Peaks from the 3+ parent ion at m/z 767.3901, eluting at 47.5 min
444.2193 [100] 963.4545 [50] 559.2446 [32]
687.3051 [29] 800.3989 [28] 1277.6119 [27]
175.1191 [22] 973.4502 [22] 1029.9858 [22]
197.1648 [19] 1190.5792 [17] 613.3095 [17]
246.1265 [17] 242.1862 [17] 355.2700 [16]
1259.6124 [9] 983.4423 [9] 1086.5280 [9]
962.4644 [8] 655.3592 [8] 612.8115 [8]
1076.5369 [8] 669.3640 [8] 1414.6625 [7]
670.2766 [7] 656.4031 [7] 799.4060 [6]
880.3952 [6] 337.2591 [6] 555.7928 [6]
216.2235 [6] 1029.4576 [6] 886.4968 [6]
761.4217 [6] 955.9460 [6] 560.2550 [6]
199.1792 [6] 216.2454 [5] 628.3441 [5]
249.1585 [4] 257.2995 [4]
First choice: KLISVDTEHSNIYLQN(deam)GPDR
ID confidence: 99%
Molecular formula: C99H158N28O35 | Monoisotopic mass: 2299.1444 Da | Precursor error: +1.8 ppm | Explained intensity: 77% | Backbone bonds with an ion: 15 of 19 | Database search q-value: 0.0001 | Source protein: Ceruloplasmin (CP, P00450) | Taxon: Homo sapiens
Peak annotations: [(444.2193, "y4"), (963.4545, "y8"), (559.2446, "y5"), (687.3051, "y6"), (800.3989, "y7"), (1277.6119, "y11"), (175.1191, "y1"), (973.4502, "y17++"), (1029.9858, "y18++"), (1190.5792, "y10"), (242.1862, "b2"), (355.2700, "b3"), (1259.6124, "y11-H2O"), (1086.5280, "y19++"), (612.8115, "b11++"), (1076.5369, "y9"), (669.3640, "b12++"), (1414.6625, "y12"), (670.2766, "y6-NH3"), (656.4031, "b6"), (880.3952, "y15++"), (337.2591, "b3-H2O"), (555.7928, "b10++"), (886.4968, "b8")]

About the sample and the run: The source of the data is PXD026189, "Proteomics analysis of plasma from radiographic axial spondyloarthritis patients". Sample from Homo sapiens. The sample: material: depleted plasma; treatment: adalimumab; clinical group: axial spondyloarthritis, responder. The digesting enzyme was trypsin. Mass spectrometer: Q Exactive HF.